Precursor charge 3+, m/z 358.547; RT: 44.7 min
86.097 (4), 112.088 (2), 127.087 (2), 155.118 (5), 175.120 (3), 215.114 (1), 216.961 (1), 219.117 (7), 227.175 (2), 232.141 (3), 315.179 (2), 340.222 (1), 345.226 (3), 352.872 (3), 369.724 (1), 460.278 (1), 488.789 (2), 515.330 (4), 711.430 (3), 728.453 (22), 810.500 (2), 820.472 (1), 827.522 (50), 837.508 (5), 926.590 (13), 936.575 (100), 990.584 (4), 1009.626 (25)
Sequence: M(ox)VVGRGLLGR - high
Theoretical neutral mass: 1072.6175 Da; Share of listed intensity explained: 45%; Protein: Hydroxyacylglutathione hydrolase, mitochondrial (HAGH, Q16775); Residues: 1-10; Taxon: Homo sapiens; Precursor neutral mass: 1072.619 Da; Order not shown by the fragments: G4-R5, G6-L7
Interpreted peaks:
y8	827.522
y7	728.453
y9	926.590
a2	219.117
imm. L/I	86.097
y5	515.330
y7-NH3	711.430
prec-NH3 3+	352.872
y3	345.226
y2	232.141
y1	175.120
y8-NH3	810.500
internal-LL	227.175
imm. R-NH3	112.088
y2-NH3	215.114

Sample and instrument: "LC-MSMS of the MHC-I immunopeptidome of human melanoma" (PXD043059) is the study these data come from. The sample was obtained from Homo sapiens. Conditions of this sample: extract: MHC class I immunoprecipitated peptides. Digestion: none; peptides measured without protease treatment. Instrument: orbitrap.